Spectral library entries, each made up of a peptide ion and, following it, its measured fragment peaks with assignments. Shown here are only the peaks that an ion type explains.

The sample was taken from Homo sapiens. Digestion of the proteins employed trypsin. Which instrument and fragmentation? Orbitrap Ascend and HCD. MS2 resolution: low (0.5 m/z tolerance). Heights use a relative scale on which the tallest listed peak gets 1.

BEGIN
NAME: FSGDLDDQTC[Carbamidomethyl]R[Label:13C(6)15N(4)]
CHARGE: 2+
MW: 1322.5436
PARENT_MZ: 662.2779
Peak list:
> 185.11	0.11 [y1]
> 207.12	0.41 [a2]
> 217.08	0.08 [b2-H2O]
> 235.07	0.20 [b2]
> 274.12	0.10 [b3-H2O]
> 327.10	0.07 [y2-H2O]
> 345.10	0.14 [y2]
> 389.11	0.04 [b4-H2O]
> 407.19	0.16 [b4]
> 446.20	0.17 [y3]
> 492.31	0.05 [a5]
> 556.31	0.05 [y4-H2O]
> 557.30	0.11 [y4-NH3]
> 574.32	0.42 [y4]
> 653.16	0.12 [precursor-H2O++]
> 689.33	0.57 [y5]
> 786.35	0.05 [y6-H2O]
> 787.33	0.06 [y6-NH3]
> 804.39	0.95 [y6]
> 899.43	0.06 [y7-H2O]
> 917.48	0.59 [y7]
> 1032.46	0.20 [y8]
> 1071.44	0.05 [y9-H2O]
> 1089.51	1.00 [y9]
> 1158.45	0.07 [y10-H2O]
> 1176.43	0.53 [y10]
END
Match confidence: high, 99%

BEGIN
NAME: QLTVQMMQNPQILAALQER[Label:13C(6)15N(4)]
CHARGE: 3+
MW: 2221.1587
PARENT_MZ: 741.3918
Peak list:
> 185.09	0.14 [y1]
> 214.14	0.16 [a2]
> 225.12	0.14 [b2-NH3]
> 314.16	0.12 [y2]
> 442.25	0.26 [y3 or b4]
> 552.36	0.11 [b5-H2O]
> 555.38	0.21 [y4]
> 574.99	0.19 [y10++]
> 626.33	0.32 [y5]
> 627.40	0.11 [y5 M+1]
> 641.51	0.11 [b11-H2O++]
> 683.40	0.14 [b6-H2O]
> 684.41	0.21 [b6-NH3]
> 697.42	0.88 [y6]
> 698.51	0.12 [y6 M+1]
> 701.43	0.14 [b6]
> 810.55	1.00 [y7]
> 811.52	0.15 [y7 M+1]
> 923.59	0.57 [y8]
> 924.57	0.13 [y8 M+1]
> 1051.53	0.12 [y9]
> 1074.57	0.14 [b9]
> 1148.68	0.55 [y10]
> 1262.72	0.11 [y11]
END
Match confidence: high, 99%

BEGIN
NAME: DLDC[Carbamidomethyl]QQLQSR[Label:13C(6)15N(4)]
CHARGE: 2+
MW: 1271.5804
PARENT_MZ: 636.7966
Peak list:
> 185.06	0.56 [y1]
> 201.03	1.00 [a2]
> 229.10	0.35 [b2]
> 272.05	0.55 [y2]
> 400.28	0.70 [y3]
> 465.22	0.31 [y7++]
> 513.40	0.95 [y4]
> 514.30	0.21 [y4 M+1]
> 623.37	0.19 [y5-H2O]
> 632.41	0.14 [b5]
> 641.43	0.96 [y5]
> 760.40	0.19 [b6]
> 769.48	1.00 [y6]
> 770.34	0.15 [y6 M+1]
> 873.52	0.16 [b7]
> 912.43	0.28 [y7-NH3]
> 929.52	0.68 [y7]
> 1027.51	0.23 [y8-NH3]
> 1044.53	0.94 [y8]
END
Match confidence: high, 99%

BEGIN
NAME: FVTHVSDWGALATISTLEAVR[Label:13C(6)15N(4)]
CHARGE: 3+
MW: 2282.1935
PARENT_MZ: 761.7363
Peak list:
> 185.06	0.28 [y1]
> 229.10	0.31 [b2-H2O]
> 484.28	0.32 [y4]
> 550.95	0.19 [b10++]
> 597.32	0.27 [y5]
> 607.39	0.20 [b11++]
> 698.42	0.28 [y6]
> 785.50	1.00 [y7]
> 898.56	0.29 [y8]
> 972.59	0.26 [b8]
> 981.61	0.18 [y9-H2O]
> 999.60	0.44 [y9]
> 1029.49	0.38 [b9]
> 1052.62	0.19 [y10-H2O]
> 1070.67	0.27 [y10]
> 1100.47	0.73 [b10]
END
Match confidence: high, 99%

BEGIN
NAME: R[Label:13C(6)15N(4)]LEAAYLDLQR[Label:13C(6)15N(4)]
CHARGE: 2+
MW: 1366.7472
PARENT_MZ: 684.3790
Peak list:
> 136.13	0.07 [Imm-Y]
> 167.11	0.07 [y1-H2O]
> 185.15	0.25 [y1]
> 262.13	0.05 [b2-H2O]
> 280.13	0.04 [b2]
> 295.16	0.07 [y2-H2O]
> 391.18	0.08 [b3-H2O]
> 409.20	0.11 [b3 or y6++]
> 426.27	0.72 [y3]
> 427.25	0.04 [y3 M+1]
> 541.30	0.07 [y4]
> 551.35	0.10 [b5]
> 675.37	0.75 [precursor-H2O++]
> 686.44	0.09 [a6]
> 714.40	0.08 [b6]
> 799.39	0.27 [y6-H2O or a7]
> 817.47	0.07 [y6]
> 827.55	0.13 [b7]
> 870.58	0.09 [y7-H2O]
> 888.47	0.05 [y7]
> 924.47	0.16 [b8-H2O]
> 942.55	1.00 [b8]
> 943.58	0.07 [b8 M+1]
> 959.47	0.17 [y8]
> 1055.60	0.11 [b9]
> 1088.57	0.11 [y9]
> 1155.72	0.06 [a10]
> 1183.61	0.12 [b10]
> 1201.59	0.21 [y10]
END
Match confidence: high, 99%